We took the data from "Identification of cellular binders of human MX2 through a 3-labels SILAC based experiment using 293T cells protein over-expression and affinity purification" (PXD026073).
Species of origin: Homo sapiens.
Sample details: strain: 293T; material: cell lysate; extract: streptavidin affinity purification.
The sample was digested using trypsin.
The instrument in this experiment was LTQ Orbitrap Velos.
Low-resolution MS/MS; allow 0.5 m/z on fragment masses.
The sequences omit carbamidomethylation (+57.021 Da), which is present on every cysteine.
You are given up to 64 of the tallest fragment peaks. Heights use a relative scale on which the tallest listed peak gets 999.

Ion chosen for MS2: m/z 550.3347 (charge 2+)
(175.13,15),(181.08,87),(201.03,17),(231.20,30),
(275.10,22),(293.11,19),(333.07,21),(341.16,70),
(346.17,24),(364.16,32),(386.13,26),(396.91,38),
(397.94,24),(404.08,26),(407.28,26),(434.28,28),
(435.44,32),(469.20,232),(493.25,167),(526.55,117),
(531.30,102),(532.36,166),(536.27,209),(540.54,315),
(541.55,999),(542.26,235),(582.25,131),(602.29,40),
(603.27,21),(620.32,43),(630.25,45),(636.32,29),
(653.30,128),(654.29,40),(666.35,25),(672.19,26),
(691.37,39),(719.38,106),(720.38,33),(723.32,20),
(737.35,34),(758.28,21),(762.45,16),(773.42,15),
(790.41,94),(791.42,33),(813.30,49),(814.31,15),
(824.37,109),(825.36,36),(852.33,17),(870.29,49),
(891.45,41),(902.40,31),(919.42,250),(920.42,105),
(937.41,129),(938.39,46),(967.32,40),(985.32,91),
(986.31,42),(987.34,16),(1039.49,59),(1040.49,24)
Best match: R[Label:13C(6)]ISAVSVAER[Label:13C(6)], 0.99
Monoisotopic mass: 1098.6548 Da | Explained intensity: 53% | Bond coverage: 8 of 9 | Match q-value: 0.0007 | From protein: ATP-dependent RNA helicase A (DHX9, Q08211) | Protein positions: 447-456 | Species: Homo sapiens | Residues the ladder does not order: V5-S6
Assigned peaks:
- 181.08: y1
- 666.35: y6
- 737.35: y7
- 824.37: y8
- 937.41: y9
- 469.20: y9++
- 434.28: b4
- 620.32: b6
- 719.38: b7
- 790.41: b8
- 919.42: b9
- 293.11: y2-NH3
- 364.16: y3-NH3
- 346.17: b3-NH3
- 602.29: b6-H2O
- 773.42: b8-NH3
- 902.40: b9-NH3
- 691.37: a7
- 891.45: a9
- 541.55: prec-H2O++
- 542.26: prec-NH3++
- 791.42: b8 isotope
- 825.36: y8 isotope
- 938.39: y9 isotope